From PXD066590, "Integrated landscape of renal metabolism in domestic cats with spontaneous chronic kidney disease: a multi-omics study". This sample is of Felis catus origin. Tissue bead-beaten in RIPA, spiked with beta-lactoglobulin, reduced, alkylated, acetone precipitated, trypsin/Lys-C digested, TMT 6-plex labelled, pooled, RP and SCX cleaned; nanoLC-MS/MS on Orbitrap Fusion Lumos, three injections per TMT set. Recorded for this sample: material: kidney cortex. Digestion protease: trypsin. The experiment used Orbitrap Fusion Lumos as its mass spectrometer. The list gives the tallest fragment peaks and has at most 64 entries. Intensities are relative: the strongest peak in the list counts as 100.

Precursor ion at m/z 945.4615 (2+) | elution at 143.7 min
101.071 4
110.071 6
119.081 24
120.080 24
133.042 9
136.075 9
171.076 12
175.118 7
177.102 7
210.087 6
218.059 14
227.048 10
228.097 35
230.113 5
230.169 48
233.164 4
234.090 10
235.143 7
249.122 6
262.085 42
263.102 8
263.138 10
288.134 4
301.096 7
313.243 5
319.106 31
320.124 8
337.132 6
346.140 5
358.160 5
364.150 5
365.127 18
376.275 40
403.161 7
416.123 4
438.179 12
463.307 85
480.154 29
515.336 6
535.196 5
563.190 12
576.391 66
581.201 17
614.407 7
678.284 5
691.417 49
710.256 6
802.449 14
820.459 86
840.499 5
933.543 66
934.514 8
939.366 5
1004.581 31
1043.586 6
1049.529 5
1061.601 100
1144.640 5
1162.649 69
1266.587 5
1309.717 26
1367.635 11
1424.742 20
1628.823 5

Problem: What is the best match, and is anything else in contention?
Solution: TC(cam)GFDFTGAIEDISK(tmt) [99%]

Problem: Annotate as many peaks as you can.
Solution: {"y1": 376.275, "y2": 463.307, "y3": 576.391, "y4": 691.417, "y5": 820.459, "y6": 933.543, "y7": 1004.581, "y8": 1061.601, "y9": 1162.649, "y10": 1309.717, "y11": 1424.742, "y13": 1628.823, "b2": 262.085, "b3": 319.106, "b5": 581.201, "y5-H2O": 802.449, "y8-H2O": 1043.586, "y9-H2O": 1144.640, "b3-H2O": 301.096, "b5-H2O": 563.190, "b6-H2O": 710.256, "b9-H2O": 939.366, "a2": 234.090, "internal C(cam)G": 218.059, "internal TGA": 230.113, "internal FT": 249.122, "internal FD": 263.102, "internal GFD": 320.124, "internal DFT-H2O": 346.140, "internal IED": 358.160, "internal DFT": 364.150, "internal C(cam)GF": 365.127, "internal C(cam)GFD": 480.154, "Imm-F": 120.080, "Imm-C(cam)": 133.042, "tag ion": 230.169}